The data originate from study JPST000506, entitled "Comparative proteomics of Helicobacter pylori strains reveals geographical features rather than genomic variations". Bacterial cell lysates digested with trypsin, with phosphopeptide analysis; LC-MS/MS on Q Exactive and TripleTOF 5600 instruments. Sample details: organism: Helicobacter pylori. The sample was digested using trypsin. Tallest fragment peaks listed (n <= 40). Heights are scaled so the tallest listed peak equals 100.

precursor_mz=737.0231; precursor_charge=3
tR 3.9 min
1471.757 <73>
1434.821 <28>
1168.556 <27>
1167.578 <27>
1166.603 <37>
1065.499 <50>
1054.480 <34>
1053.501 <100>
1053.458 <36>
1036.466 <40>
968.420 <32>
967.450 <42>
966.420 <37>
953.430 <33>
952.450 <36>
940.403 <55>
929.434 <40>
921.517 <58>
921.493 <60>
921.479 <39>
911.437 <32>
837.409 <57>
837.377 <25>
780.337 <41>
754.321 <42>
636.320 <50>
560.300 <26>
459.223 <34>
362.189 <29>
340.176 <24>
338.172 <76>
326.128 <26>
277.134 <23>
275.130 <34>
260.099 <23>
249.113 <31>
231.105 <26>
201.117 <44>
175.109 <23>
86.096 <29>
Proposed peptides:
1) EVDVLGGAMGIITDNSGLQYR isolated at M+1 [0.90]
Elemental formula: C94H154N26O33S
From protein: tRNA uridine 5-carboxymethylaminomethyl modification enzyme MnmG (mnmG, A0ABD7CBE2)
Species: Helicobacter pylori
Stretches of unproven order: E1-G10, G17-Q19, Y20-R21
Peak assignments: y2 at 338.172, y5 at 636.320, y6²⁺ at 362.189, y7 at 837.409, y8 at 952.450, y9 at 1053.501, y10 at 1166.603, b10 at 929.434, y9-NH3 at 1036.466, b3-H2O at 326.128, b10-H2O at 911.437, a2 at 201.117, L/I immonium at 86.096